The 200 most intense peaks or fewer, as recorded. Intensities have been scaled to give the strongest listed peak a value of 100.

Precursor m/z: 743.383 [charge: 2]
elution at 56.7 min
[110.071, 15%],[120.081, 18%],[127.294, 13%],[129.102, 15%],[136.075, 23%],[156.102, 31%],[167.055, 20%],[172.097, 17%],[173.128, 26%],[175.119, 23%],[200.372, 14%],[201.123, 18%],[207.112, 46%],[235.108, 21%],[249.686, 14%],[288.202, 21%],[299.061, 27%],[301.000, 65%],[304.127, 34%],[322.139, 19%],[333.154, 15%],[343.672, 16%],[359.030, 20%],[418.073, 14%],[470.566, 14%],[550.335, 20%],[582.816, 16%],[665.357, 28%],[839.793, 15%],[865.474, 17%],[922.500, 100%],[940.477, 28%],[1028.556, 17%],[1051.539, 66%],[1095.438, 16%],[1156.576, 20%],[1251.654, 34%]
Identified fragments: 175.119 y1 +R, 288.202 y2 +L, 550.335 y4 +YV, 665.357 y5 +D, 865.474 y6 +K(lac), 922.500 y7 +G, 1051.539 y8 +E, 582.816 y9²⁺ +L, 1251.654 y10 +S, 235.108 b2 +SF, 322.139 b3 +S, 304.127 b3-H2O, 207.112 a2, 173.128 internal-SL-CO, 201.123 internal-SL, 120.081 imm(F), 136.075 imm(Y)
Possible identities:
  SFSLEGK(lac)DYVLR [0.90]
Mods: lactylation on K7; Share of listed intensity explained: 56%; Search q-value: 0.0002; From protein: Lysosomal aspartic protease (LOC113217620, A0A6J1TJA7); Protein positions: 327-338; Stretches of unproven order: S1-F2, Y9-V10

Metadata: The sample is from Frankliniella sp. BIOUG14947-G11. The digest was prepared with trypsin. The fragmentation method was HCD, and the measurements were made on Q Exactive HF.